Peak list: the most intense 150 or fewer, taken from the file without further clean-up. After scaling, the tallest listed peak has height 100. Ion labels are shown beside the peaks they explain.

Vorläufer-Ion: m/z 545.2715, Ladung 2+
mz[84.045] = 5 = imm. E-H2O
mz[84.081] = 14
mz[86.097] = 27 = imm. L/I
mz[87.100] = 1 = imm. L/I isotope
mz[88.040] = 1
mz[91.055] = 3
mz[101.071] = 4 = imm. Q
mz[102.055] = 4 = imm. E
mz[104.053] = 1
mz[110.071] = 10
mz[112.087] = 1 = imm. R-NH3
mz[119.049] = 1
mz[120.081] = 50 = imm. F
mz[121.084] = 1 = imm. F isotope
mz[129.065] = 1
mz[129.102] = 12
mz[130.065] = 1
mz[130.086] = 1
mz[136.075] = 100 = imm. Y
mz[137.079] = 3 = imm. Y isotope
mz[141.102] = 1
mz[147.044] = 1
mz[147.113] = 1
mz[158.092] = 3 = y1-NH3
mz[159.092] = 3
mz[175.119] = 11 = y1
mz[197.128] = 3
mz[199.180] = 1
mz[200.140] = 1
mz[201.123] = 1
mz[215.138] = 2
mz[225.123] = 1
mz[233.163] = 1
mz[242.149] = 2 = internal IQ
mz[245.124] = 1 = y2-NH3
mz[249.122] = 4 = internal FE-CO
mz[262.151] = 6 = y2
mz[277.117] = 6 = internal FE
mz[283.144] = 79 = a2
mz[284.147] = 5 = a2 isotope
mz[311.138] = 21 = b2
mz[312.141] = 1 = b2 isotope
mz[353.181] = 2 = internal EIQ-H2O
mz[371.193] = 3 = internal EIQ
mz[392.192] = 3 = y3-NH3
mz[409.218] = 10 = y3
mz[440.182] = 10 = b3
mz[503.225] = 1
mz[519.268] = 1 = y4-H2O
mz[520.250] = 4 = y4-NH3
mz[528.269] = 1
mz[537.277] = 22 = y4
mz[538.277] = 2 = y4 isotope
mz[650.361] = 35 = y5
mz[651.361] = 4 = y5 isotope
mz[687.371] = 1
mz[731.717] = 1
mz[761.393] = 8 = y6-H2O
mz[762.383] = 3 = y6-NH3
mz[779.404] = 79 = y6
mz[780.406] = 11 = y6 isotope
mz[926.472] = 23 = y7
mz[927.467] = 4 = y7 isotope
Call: YFEIQFSR (99%)
Modifications: none
Mass error: -0.6 ppm
Explained intensity: 89%
Protein: Unconventional myosin-If (Myo1f, P70248)
Residues: 171-178
Neutral mass: 1088.528 Da

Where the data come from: Sampled organism(s): Mus musculus. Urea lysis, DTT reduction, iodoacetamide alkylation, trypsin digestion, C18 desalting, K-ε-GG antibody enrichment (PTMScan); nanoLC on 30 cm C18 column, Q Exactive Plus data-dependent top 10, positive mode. Conditions of this sample: material: macrophages; treatment: lipopolysaccharide; extract: K-ε-GG ubiquitin remnant peptide enrichment. Protease used: trypsin. These are HCD spectra.